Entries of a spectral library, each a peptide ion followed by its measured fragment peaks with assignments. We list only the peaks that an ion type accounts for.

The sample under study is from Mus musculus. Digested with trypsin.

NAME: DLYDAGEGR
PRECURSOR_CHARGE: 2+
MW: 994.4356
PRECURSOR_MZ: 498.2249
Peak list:
* mz[136.076] = 68 <imm. Y>
* mz[158.092] = 4 <y1-NH3>
* mz[175.120] = 9 <y1>
* mz[187.070] = 3 <DA internal>
* mz[201.123] = 100 <a2>
* mz[215.113] = 3 <y2-NH3>
* mz[229.118] = 19 <b2>
* mz[232.140] = 15 <y2>
* mz[251.102] = 5 <YD-CO internal>
* mz[279.097] = 8 <YD internal>
* mz[418.204] = 18 <y4>
* mz[489.241] = 57 <y5>
* mz[587.242] = 3 <y6-NH3>
* mz[604.268] = 60 <y6>
* mz[767.331] = 57 <y7>
Estimated confidence: 99%

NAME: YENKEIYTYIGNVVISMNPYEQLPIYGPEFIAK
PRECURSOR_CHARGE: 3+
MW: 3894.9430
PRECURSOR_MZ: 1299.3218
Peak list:
* mz[129.102] = 5 <y1-H2O>
* mz[136.076] = 16 <imm. Y>
* mz[147.113] = 5 <y1>
* mz[183.149] = 7 <LP-CO internal>
* mz[211.144] = 5 <LP internal>
* mz[218.150] = 7 <y2>
* mz[233.128] = 10 <PY-CO internal>
* mz[243.145] = 5 <NK internal>
* mz[261.123] = 8 <PY internal>
* mz[265.117] = 5 <a2>
* mz[271.139] = 8 <GNV internal>
* mz[370.207] = 7 <GNVV internal>
* mz[390.165] = 11 <PYE internal>
* mz[478.303] = 5 <y4>
* mz[518.225] = 19 <b4-NH3>
* mz[535.248] = 6 <b4>
* mz[631.308] = 11 <PYEQL internal>
* mz[664.293] = 9 <b5>
* mz[704.397] = 14 <y6>
* mz[761.419] = 34 <y7>
* mz[777.378] = 18 <b6>
* mz[794.386] = 10 <b13^2+>
* mz[924.482] = 26 <y8>
* mz[940.444] = 9 <b7>
* mz[1041.490] = 8 <b8>
* mz[1134.618] = 100 <y10>
* mz[1204.552] = 9 <b9>
* mz[1247.704] = 13 <y11>
* mz[1317.644] = 8 <b10>
* mz[1375.753] = 6 <y12>
* mz[1504.816] = 5 <y13>
Estimated confidence: 99%